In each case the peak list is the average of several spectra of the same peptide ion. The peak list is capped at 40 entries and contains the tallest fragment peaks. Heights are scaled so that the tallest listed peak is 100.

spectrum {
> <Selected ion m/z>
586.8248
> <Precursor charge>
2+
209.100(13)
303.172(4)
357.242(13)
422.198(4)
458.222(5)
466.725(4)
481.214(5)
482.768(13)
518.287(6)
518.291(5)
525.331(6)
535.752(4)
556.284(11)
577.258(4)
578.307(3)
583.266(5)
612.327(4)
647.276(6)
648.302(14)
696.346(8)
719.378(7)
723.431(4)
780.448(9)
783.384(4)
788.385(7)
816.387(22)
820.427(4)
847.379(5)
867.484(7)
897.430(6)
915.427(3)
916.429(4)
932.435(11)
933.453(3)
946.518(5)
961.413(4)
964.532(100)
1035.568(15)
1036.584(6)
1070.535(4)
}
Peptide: HAPSGPTPAPLK (confident)
Modified residues: none | Theoretical neutral mass: 1171.6350 Da | Matched intensity: 66% | Order not shown by the fragments: P6-T7, P8-A9, P10-K12
Peak annotations:
- 357.242: y3
- 525.331: y5
- 723.431: y7
- 780.448: y8
- 867.484: y9
- 964.532: y10
- 482.768: y10++
- 1035.568: y11
- 518.291: y11++
- 209.100: b2
- 648.302: b7
- 816.387: b9
- 946.518: y10-H2O
- 788.385: a9
- 578.307: precursor-NH3++
- 1036.584: y11 13C

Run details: The sample was obtained from Zea mays. Fragmentation type: CID.